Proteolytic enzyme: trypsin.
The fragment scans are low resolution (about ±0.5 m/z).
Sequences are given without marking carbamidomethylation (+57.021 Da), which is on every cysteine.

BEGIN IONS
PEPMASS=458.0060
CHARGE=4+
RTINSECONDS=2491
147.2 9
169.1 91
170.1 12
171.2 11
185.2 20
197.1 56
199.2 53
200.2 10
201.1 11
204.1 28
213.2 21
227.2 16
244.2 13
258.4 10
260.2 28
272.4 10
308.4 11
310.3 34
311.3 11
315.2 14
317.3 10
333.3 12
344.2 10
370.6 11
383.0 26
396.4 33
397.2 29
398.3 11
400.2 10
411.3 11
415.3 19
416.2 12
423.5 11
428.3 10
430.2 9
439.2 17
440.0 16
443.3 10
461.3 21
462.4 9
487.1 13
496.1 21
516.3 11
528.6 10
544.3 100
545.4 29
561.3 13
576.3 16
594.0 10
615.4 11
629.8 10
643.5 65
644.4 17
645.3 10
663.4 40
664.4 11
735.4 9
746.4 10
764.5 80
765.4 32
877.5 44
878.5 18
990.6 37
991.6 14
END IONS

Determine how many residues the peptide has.
Its length is 18 residues.

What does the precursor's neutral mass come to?
1827.995 Da, the result of (m/z minus 1.00728) times 4.

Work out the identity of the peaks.
147.2 → y1
204.1 → y2
333.3 → y3
461.3 → y4
576.3 → y5
663.4 → y6
764.5 → y7
383.0 → y7++
877.5 → y8
439.2 → y8++
990.6 → y9
594.0 → y11++
396.4 → y11+++
344.2 → b4
415.3 → b5
544.3 → b6
315.2 → y3-H2O
443.3 → y4-H2O
746.4 → y7-H2O
411.3 → b9-H2O++
516.3 → a6
615.4 → a7
496.1 → y9++ or y14+++
643.5 → y12++ or b7
664.4 → y6 iso1
765.4 → y7 iso1
878.5 → y8 iso1
991.6 → y9 iso1

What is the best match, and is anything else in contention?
{"SGAKAEVPVLLTSDKEGK": 0.99}

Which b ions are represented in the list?
b4, b5 and b6.

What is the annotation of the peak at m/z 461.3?
The ion y4 gives the peak at m/z 461.3; it corresponds to the last 4 residues (KEGK), charge 1+.

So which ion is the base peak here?
The peak at m/z 544.3 is b6: the first 6 residues (SGAKAE), charge 1+.